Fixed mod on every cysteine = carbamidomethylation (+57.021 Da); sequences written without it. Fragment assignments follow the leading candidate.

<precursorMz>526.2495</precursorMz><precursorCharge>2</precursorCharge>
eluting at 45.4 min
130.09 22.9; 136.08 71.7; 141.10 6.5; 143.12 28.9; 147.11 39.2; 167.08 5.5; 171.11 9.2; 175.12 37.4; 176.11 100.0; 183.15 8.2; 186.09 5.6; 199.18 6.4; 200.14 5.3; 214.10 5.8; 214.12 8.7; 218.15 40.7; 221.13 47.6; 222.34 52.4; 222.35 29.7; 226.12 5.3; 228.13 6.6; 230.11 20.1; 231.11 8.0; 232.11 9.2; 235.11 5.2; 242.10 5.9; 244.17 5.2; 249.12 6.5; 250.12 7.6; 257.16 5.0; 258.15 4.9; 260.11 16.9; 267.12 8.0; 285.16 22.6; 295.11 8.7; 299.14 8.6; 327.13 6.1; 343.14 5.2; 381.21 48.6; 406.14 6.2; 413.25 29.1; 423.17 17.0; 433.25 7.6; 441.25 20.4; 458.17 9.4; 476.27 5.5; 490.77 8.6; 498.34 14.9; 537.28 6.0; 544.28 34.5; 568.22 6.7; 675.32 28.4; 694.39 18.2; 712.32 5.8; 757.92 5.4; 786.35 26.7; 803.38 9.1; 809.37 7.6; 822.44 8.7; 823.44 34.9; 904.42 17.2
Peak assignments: 147.11 -> y1, 218.15 -> y2, 381.21 -> y3, 544.28 -> y4, 675.32 -> y5, 803.38 -> y6, 904.42 -> y7, 249.12 -> b2, 130.09 -> y1-17, 200.14 -> y2-18, 786.35 -> y6-17, 231.11 -> b2-18, 221.13 -> a2, 423.17 -> internal QMY, 458.17 -> internal MYY, 136.08 -> immonium Y
Best hit: FTQMYYAK
Match confidence: almost certain, 99%
Other possibilities: -
Modified residues: none
Elemental formula: C50H70N10O13S
Precursor mass error: -0.0 ppm
Explained intensity: 40%
From protein: Thiamine biosynthesis protein thiC (KK1_015591, A0A151SZB3)
Location: 165-172
Precursor neutral mass: 1050.484 Da
Residues whose order the peaks leave open: none

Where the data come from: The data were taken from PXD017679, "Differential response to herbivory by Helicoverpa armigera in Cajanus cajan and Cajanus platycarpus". Species: Cajanus cajan. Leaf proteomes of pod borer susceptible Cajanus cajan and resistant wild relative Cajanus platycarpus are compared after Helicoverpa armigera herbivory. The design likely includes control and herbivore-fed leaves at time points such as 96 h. Sample conditions: material: leaf. The proteins underwent trypsin digestion. Instrument | Q Exactive HF.